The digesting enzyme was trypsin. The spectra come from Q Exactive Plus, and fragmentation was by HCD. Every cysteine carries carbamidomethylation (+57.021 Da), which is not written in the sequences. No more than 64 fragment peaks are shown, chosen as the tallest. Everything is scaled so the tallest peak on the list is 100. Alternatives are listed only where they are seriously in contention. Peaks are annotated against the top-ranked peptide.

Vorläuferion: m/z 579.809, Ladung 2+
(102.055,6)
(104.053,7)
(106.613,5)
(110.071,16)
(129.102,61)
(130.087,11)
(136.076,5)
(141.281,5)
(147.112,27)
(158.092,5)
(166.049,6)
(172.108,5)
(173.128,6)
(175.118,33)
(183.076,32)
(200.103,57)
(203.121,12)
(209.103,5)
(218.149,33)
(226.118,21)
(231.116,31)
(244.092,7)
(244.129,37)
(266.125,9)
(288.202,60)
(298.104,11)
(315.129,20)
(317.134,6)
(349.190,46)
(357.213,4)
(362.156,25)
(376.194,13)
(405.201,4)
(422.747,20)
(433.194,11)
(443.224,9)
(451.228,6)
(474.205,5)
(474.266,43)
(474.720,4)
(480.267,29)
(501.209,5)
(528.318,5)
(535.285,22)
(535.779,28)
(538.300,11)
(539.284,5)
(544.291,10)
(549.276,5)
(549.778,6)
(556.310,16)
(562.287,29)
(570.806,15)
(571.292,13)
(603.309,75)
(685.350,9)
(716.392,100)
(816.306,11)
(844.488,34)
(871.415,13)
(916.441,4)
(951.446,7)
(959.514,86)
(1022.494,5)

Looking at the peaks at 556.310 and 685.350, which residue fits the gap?
The gap equals 129.040 and corresponds to glutamate (E), which has a residue mass of 129.043.

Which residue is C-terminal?
R, that is, arginine.

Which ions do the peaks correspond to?
y1 (175.118); y2 (288.202); y4 (474.266); y5 (603.309); y6 (716.392); y7 (844.488); y7^2 (422.747); y8 (959.514); y9^2 (544.291); b2 (200.103); b3 (315.129); b4 (443.224); b5 (556.310); b6 (685.350); b8 (871.415); y1-17 (158.092); y9-18^2 (535.285); y9-17^2 (535.779); b2-17 (183.076); b3-17 (298.104); b5-18 (538.300); b5-17 (539.284); a2 (172.108); precursor-18^2 (570.806); precursor-17^2 (571.292); int. QD (244.092); int. DK (244.129); int. DKL (357.213); immonium E (102.055)

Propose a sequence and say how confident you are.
{"AQDKLEGEIR": 0.99}

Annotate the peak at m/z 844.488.
m/z 844.488 is due to y7, that is, the last 7 residues (KLEGEIR), charge 1+.

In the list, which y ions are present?
y1, y2, y4, y5, y6, y7, y8 and y9.

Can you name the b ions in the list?
b2, b3, b4, b5, b6 and b8.